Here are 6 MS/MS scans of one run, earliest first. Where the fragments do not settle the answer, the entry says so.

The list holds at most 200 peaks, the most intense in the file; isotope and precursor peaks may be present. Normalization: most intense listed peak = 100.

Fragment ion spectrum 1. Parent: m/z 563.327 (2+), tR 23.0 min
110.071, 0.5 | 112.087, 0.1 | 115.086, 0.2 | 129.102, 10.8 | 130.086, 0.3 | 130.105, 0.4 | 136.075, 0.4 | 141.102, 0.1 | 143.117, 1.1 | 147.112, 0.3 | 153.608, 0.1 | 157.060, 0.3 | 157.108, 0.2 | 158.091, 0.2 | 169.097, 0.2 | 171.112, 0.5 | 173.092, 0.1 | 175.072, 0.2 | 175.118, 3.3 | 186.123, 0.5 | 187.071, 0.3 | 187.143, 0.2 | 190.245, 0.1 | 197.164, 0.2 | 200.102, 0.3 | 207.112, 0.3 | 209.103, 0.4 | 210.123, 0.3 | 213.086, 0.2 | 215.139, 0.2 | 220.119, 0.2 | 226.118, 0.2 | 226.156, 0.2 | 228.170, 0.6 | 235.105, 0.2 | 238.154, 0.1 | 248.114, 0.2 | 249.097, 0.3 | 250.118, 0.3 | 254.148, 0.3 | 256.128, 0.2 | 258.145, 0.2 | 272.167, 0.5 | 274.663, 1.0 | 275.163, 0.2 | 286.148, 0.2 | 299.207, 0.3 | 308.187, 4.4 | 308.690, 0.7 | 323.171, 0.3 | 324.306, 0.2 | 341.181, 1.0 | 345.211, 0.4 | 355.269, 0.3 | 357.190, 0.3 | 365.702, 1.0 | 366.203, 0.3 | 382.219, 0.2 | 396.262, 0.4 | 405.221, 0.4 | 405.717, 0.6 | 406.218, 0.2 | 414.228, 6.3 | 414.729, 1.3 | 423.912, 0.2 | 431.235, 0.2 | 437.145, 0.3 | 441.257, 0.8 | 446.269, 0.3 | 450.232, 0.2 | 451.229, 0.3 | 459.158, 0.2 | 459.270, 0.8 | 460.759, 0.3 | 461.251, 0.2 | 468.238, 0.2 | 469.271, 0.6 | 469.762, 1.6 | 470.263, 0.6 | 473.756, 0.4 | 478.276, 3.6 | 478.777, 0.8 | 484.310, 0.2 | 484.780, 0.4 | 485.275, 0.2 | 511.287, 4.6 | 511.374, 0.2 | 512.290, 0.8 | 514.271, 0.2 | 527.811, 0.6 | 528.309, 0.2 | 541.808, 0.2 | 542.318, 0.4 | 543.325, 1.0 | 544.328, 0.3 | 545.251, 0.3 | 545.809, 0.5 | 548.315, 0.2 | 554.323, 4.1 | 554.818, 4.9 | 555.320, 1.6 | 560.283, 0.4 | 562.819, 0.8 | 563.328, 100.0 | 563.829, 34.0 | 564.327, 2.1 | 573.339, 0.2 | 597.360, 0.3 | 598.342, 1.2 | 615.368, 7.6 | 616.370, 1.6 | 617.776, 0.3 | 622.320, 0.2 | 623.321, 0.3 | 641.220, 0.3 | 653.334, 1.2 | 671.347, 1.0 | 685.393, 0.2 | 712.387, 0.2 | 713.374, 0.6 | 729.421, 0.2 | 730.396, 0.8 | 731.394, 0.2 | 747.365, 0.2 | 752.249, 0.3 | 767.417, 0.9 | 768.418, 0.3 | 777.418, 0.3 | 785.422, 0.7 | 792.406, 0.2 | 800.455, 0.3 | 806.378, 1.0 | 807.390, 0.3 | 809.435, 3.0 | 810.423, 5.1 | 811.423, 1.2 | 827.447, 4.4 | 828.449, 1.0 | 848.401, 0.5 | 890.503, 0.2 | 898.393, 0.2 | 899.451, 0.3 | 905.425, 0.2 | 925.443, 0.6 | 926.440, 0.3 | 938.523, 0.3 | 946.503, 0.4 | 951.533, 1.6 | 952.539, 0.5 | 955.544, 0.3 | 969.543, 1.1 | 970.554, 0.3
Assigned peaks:
175.118  y1 +R
615.368  y5
308.187  y5(2+)
730.396  y6 +D
365.702  y6(2+)
827.447  y7 +P
414.228  y7(2+)
955.544  y8 +K
478.276  y8(2+)
527.811  y9(2+) +V
171.112  b2 +AV
299.207  b3 +K
396.262  b4 +P
511.287  b5 +D
951.533  b9
157.108  y1-H2O
158.091  y1-NH3
598.342  y5-NH3
712.387  y6-H2O
713.374  y6-NH3
357.190  y6-NH3(2+)
809.435  y7-H2O
810.423  y7-NH3
405.221  y7-H2O(2+)
405.717  y7-NH3(2+)
938.523  y8-NH3
469.271  y8-H2O(2+)
469.762  y8-NH3(2+)
777.418  b8-H2O
143.117  a2
554.323  p-H2O(2+)
554.818  p-NH3(2+)
563.328  p(2+)
213.086  PD internal
226.156  KP internal
228.170  VK internal
341.181  KPD internal
441.257  GVQR internal
653.334  PDGVQR internal
112.087  imm(R-NH3)
308.690  y5(2+) 13C
366.203  y6(2+) 13C
406.218  y7-NH3(2+) 13C
414.729  y7(2+) 13C
470.263  y8-NH3(2+) 13C
478.777  y8(2+) 13C
512.290  b5 13C
528.309  y9(2+) 13C
555.320  p-NH3(2+) 13C
563.829  p(2+) 13C
564.327  p(2+) 13C2
616.370  y5 13C
731.394  y6 13C
811.423  y7-NH3 13C
828.449  y7 13C
952.539  b9 13C
Top candidate: AVKPDGVQRR 99%
PTMs: none; Matched intensity: 84%; Peptide ends: one end was not made by the enzyme

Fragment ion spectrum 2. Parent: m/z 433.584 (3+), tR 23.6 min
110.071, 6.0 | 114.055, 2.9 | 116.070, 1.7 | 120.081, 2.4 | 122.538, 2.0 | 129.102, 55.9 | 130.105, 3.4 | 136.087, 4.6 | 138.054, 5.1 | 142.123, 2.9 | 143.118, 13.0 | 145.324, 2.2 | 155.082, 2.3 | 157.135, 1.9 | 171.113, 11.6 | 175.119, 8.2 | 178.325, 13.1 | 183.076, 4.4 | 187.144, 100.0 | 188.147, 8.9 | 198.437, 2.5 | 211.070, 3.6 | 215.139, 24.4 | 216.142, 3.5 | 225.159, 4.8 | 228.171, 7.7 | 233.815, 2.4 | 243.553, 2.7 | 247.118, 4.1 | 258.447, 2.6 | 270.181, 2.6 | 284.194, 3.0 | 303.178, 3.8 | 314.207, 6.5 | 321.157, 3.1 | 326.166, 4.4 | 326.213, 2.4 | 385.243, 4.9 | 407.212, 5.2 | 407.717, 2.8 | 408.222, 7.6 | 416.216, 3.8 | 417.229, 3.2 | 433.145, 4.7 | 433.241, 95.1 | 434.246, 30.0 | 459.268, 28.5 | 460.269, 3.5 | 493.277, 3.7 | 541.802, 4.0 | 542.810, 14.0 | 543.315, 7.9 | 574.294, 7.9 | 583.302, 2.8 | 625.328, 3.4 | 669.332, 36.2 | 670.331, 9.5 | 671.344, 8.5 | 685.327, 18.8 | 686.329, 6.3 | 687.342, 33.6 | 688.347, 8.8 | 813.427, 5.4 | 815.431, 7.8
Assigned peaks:
175.119  y1 +R
303.178  y2 +Q
459.268  y4 +GV
574.294  y5 +D
687.342  y6 +P(+15.99)
815.431  y7 +K
408.222  y7(2+)
493.277  y9(2+) +AV
542.810  y10(2+) +V
215.139  b2 +TL
314.207  b3 +V
385.243  b4 +A
669.332  y6-H2O
187.144  a2
143.118  VA-CO internal
171.113  VA internal
228.171  VK internal
270.181  VAV internal
188.147  a2 13C
216.142  b2 13C
460.269  y4 13C
543.315  y10(2+) 13C
670.331  y6-H2O 13C
688.347  y6 13C
Top candidate: TLVAVKP(+15.99)DGVQR 75%

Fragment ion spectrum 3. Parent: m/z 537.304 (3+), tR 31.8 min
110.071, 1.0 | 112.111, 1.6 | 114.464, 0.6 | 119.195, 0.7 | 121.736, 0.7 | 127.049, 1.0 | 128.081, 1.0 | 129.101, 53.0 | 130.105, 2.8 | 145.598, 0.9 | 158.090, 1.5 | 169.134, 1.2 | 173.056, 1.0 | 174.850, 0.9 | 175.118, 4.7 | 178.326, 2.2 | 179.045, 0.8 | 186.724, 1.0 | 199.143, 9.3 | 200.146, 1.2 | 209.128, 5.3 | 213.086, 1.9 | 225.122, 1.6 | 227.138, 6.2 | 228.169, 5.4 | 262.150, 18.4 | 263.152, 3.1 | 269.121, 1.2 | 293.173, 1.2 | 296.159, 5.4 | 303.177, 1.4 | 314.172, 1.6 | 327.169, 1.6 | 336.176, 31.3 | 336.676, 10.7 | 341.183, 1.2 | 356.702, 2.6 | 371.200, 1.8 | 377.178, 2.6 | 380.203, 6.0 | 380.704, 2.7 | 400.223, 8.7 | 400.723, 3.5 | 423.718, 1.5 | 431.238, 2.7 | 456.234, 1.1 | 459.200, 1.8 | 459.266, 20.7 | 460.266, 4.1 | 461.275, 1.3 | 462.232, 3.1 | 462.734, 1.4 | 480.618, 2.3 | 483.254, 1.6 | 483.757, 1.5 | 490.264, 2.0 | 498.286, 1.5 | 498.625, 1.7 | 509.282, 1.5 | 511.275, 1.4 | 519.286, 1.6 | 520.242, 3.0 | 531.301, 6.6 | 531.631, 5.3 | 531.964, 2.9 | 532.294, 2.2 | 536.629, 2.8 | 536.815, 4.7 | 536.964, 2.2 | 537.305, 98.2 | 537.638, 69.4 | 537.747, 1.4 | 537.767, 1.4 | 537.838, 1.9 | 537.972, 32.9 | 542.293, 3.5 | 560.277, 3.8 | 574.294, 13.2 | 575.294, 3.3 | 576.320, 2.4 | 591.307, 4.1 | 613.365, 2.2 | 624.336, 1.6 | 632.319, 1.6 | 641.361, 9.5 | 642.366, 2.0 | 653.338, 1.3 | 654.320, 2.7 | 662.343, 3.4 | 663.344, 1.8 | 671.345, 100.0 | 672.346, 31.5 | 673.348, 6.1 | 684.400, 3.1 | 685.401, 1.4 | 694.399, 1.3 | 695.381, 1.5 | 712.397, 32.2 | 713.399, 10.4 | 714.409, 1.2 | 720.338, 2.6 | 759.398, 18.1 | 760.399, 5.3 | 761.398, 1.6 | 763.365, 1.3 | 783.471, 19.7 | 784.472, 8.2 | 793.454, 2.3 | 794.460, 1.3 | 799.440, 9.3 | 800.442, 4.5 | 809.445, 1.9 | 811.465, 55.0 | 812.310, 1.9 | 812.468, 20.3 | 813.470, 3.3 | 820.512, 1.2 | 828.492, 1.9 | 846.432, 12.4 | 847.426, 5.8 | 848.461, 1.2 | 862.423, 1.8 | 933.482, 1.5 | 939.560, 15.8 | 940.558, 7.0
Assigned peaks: none
Top candidate: unassigned

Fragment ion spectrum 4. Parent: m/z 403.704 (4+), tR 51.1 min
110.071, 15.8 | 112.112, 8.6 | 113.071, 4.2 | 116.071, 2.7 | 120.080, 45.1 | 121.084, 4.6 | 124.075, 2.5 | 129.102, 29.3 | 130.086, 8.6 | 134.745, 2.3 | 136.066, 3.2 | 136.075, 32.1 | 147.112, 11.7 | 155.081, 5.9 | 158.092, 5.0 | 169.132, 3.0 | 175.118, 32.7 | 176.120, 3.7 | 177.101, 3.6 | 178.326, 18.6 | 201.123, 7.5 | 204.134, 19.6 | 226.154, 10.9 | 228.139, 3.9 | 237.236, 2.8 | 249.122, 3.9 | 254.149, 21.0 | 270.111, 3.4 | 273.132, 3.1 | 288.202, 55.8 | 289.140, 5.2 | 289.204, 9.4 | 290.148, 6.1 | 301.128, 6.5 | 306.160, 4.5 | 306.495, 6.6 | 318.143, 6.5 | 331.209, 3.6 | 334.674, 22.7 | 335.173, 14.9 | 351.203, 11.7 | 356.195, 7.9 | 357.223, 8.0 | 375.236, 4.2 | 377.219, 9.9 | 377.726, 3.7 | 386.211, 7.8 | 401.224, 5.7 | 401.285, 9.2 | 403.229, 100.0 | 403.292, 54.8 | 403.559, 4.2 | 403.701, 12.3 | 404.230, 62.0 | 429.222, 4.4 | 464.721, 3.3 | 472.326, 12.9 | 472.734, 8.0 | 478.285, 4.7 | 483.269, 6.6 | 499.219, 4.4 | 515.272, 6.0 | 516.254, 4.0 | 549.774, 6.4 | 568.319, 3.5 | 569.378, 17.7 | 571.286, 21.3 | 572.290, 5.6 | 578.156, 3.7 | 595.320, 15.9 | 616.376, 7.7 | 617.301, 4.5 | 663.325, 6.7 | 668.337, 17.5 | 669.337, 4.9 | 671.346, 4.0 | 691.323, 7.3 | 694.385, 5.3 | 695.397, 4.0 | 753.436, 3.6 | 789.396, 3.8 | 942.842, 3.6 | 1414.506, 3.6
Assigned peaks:
147.112  y1 +K
204.134  y2 +G
351.203  y3 +F
571.286  y5 +GY
668.337  y6 +P
334.674  y6(2+)
254.149  b2 +(+26.02)-IN
401.224  b3 +F
472.734  b7(2+)
549.774  b9(2+) +PG
129.102  y1-H2O
130.086  y1-NH3
249.122  y4-NH3(2+)
499.219  b4-NH3
789.396  b6-H2O
112.112  a1
226.154  a2
403.701  p(4+)
155.081  PG internal
273.132  YH-CO internal
301.128  YH internal
318.143  PGY internal
429.222  KYH internal
110.071  imm(H)
120.080  imm(F)
136.075  imm(Y)
121.084  imm(F) 13C
335.173  y6(2+) 13C
572.290  y5 13C
669.337  y6 13C
Top candidate: (+26.02)-INFDKYHPGYFGK 85%
PTMs: an acetaldehyde adduct on the N-terminus; Matched intensity: 39%; Protein match: Large ribosomal subunit protein uL15 (RPL27A, P46776)

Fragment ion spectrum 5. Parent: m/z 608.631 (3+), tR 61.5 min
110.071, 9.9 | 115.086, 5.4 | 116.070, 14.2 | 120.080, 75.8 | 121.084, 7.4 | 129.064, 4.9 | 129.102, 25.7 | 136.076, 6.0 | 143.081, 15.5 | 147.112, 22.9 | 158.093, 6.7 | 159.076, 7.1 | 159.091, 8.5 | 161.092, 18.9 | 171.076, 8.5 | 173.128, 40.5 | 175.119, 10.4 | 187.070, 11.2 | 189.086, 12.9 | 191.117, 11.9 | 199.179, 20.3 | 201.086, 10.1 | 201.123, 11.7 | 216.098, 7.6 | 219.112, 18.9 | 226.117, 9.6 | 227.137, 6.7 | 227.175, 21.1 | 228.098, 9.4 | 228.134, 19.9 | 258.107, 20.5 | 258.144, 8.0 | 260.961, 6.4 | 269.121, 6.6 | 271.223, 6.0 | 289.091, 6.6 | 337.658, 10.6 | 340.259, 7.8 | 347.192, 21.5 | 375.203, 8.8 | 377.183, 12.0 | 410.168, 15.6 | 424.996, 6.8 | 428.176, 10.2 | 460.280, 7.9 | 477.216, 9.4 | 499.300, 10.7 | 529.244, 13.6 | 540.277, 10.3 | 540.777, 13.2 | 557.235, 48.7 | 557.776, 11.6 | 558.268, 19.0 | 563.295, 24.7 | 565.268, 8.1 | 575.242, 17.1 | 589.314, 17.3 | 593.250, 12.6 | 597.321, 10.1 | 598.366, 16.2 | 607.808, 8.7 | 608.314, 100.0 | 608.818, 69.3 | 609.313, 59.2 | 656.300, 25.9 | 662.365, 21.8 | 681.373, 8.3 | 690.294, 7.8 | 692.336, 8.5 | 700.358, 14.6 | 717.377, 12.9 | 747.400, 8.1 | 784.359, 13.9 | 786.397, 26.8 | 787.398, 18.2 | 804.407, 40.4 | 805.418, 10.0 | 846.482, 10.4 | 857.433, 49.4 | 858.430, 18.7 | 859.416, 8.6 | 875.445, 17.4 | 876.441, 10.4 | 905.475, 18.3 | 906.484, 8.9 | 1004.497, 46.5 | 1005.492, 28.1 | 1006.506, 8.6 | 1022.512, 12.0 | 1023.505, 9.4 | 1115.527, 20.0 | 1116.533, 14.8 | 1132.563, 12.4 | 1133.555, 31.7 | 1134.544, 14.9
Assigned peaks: none
Top candidate: no confident match

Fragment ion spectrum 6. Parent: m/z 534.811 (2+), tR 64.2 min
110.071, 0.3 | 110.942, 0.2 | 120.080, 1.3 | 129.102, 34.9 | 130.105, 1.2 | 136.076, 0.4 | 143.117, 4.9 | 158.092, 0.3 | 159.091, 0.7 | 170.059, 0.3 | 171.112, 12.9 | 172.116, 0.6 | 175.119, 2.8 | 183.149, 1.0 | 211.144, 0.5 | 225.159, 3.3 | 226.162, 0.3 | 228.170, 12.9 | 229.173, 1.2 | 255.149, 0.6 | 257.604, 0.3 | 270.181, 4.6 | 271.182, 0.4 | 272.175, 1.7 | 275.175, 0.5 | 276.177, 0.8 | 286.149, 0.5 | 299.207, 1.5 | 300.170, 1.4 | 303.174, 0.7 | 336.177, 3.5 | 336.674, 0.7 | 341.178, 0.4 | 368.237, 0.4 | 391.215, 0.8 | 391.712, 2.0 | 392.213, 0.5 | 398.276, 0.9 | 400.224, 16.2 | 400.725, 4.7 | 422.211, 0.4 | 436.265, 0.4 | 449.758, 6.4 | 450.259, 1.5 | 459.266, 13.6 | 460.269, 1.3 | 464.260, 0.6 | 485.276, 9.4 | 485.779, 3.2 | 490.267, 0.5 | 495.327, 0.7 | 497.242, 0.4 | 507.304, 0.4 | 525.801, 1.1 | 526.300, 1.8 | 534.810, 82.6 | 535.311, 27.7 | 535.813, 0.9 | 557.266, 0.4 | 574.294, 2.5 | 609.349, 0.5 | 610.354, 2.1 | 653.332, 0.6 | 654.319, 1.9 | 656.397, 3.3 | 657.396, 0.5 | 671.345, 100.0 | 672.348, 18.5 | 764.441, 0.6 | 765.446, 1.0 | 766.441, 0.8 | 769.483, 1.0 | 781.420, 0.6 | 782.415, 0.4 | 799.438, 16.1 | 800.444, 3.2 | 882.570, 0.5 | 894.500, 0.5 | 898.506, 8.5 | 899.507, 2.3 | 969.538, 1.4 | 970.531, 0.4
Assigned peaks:
175.119  y1 +R
303.174  y2 +Q
459.266  y4 +GV
574.294  y5 +D
671.345  y6 +P
336.177  y6(2+)
799.438  y7 +K
400.224  y7(2+)
898.506  y8 +V
449.758  y8(2+)
969.538  y9 +A
485.276  y9(2+)
171.112  b2 +VA
270.181  b3 +V
398.276  b4 +K
495.327  b5 +P
610.354  b6 +D
894.500  b9 +GVQ
158.092  y1-NH3
286.149  y2-NH3
557.266  y5-NH3
653.332  y6-H2O
654.319  y6-NH3
391.215  y7-H2O(2+)
391.712  y7-NH3(2+)
143.117  a2
525.801  p-H2O(2+)
526.300  p-NH3(2+)
534.810  p(2+)
228.170  VK internal
299.207  AVK internal
341.178  KPD internal
172.116  b2 13C
229.173  VK internal 13C
271.182  b3 13C
392.213  y7-NH3(2+) 13C
400.725  y7(2+) 13C
450.259  y8(2+) 13C
460.269  y4 13C
485.779  y9(2+) 13C
535.311  p(2+) 13C
535.813  p(2+) 13C2
672.348  y6 13C
800.444  y7 13C
899.507  y8 13C
Top candidate: VAVKPDGVQR 99%
PTMs: none; Matched intensity: 86%; Protein match: Nucleoside diphosphate kinase, mitochondrial (NME4, O00746); Peptide ends: one end was not made by the enzyme

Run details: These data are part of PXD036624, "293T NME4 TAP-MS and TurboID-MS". In terms of species, the sample is from Homo sapiens. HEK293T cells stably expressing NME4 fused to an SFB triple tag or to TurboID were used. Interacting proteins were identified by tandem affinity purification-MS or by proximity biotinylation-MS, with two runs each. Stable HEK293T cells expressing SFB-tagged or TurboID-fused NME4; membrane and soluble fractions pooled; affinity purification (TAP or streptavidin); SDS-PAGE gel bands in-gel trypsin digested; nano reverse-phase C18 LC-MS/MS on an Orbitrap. The sample: strain: HEK293T; material: cells; treatment: bait: NME4. Digestion: trypsin. Fragmentation: HCD; instrument: Q Exactive HF.